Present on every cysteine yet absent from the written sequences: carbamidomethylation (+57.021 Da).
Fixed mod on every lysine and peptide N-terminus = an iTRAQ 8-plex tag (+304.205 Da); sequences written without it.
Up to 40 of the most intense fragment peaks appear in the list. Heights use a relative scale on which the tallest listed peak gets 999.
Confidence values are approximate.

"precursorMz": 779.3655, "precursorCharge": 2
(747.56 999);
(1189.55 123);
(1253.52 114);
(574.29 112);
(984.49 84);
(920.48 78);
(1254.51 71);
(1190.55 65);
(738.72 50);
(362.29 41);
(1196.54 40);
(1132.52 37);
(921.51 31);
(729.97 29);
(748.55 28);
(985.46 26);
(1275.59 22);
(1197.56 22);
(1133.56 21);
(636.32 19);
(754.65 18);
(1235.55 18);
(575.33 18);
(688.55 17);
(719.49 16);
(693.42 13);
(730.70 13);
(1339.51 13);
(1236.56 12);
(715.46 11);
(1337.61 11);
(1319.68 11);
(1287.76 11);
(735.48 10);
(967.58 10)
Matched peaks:
362.29	b1
574.29	b3
575.33	b3 isotope
747.56	a5
984.49	y9
985.46	y9 isotope
1196.54	y11
1197.56	y11 isotope
Rank 1: GPDNSM(+15.99)GFGAER (confidence 0.90)
PTMs: oxidation on M6
Molecular formula: C57[13C]7H100N19[15N]O23S
Precursor mass error: -2.0 ppm
Precursor neutral mass: 1556.716 Da
Stretches of unproven order: P2-D3, N4-R12

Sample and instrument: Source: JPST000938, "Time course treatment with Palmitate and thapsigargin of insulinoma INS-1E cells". Source species: Rattus rattus. Sample details: material: INS-1E insulinoma cells; strain: INS-1E. The protease used was trypsin. Instrument: LTQ Orbitrap Velos, CID. Low-resolution MS/MS; allow 0.5 m/z on fragment masses.